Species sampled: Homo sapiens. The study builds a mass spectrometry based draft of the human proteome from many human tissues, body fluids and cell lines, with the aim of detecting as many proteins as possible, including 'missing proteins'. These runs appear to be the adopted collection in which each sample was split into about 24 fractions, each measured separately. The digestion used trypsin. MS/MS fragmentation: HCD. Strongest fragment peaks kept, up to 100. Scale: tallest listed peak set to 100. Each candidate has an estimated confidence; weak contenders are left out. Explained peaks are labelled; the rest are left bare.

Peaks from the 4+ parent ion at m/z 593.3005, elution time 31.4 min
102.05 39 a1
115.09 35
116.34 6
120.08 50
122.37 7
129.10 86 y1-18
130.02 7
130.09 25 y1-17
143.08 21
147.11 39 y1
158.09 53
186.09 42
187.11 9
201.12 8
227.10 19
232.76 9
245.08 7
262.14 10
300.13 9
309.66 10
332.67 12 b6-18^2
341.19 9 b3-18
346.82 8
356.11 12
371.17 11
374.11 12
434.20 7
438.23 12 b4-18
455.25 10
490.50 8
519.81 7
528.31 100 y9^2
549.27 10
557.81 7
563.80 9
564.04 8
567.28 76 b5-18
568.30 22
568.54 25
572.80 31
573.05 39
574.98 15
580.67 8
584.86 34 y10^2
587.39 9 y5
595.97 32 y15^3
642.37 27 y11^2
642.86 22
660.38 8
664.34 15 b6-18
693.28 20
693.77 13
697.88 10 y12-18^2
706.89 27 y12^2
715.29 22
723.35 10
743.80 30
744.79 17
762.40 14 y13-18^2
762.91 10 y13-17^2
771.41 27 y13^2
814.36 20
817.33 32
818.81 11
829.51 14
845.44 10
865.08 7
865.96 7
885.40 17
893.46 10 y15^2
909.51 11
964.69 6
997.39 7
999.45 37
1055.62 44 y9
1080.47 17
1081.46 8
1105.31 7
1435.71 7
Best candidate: ETKPEPM(ox)EEDLPENKKQALK (prob. 90%)
Mods: oxidation on M7
Calculated mass: 2369.1784 Da
Bonds covered: 8 of 19
From protein: Stress-induced-phosphoprotein 1 (STIP1, P31948)
Location: 208-227
Taxon: Homo sapiens
Residues the ladder does not order: E1-E5, P6-M7, P12-K15, K16-L19